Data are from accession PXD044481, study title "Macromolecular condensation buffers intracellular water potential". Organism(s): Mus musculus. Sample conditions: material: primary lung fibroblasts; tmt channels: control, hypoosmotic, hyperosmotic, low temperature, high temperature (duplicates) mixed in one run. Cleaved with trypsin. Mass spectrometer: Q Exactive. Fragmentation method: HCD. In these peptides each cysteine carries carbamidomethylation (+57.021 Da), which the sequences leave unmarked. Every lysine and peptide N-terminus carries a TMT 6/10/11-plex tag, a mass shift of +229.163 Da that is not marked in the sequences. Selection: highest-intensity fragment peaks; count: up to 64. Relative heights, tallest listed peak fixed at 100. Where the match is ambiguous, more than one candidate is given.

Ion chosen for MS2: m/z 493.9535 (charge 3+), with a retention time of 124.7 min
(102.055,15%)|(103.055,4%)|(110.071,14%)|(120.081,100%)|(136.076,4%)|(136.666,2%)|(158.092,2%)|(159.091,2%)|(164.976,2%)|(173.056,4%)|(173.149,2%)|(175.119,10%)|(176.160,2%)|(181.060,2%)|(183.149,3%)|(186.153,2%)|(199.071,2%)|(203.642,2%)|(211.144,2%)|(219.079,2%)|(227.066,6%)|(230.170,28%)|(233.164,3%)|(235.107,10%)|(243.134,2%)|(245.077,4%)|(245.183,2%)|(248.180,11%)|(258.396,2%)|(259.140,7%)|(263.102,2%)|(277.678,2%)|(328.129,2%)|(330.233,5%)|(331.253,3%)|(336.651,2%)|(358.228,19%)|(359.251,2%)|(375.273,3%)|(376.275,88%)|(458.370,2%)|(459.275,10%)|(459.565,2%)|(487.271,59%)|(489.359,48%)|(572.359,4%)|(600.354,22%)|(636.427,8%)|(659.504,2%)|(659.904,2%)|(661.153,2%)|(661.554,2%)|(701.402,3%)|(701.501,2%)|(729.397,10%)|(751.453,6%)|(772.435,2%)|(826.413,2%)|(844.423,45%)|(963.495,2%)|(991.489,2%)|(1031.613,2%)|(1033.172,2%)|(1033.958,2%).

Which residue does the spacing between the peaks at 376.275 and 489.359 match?
The two peaks differ by 113.084; this matches leucine or isoleucine (L/I), residue mass 113.084.

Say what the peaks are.
120.081 [imm(F)], 376.275 [y1], 487.271 [b2], 489.359 [y2], 844.423 [b5], 230.170 [cleaved tag], 600.354 [b3], 358.228 [b1], 102.055 [imm(E)], 235.107 [int(DF-28)], 729.397 [b4], 459.275 [a2], 636.427 [y3], 227.066 [int(ED-18)], 751.453 [y4], 330.233 [a1], 572.359 [a3], 245.077 [int(ED)], 701.402 [a4], 245.183 [y2(2+)], 991.489 [b6], 263.102 [int(DF)], 359.251 [y1-17], 963.495 [a6], 826.413 [b5-18], 243.134 [int(EL)]

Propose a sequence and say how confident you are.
{"QELEDFLK": "99%"}

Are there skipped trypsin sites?
Missed cleavages: none.

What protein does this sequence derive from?
Rab GTPase-binding effector protein 1 (Rabep1, O35551), residues 579 to 586.

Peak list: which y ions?
y1, y2, y3 and y4.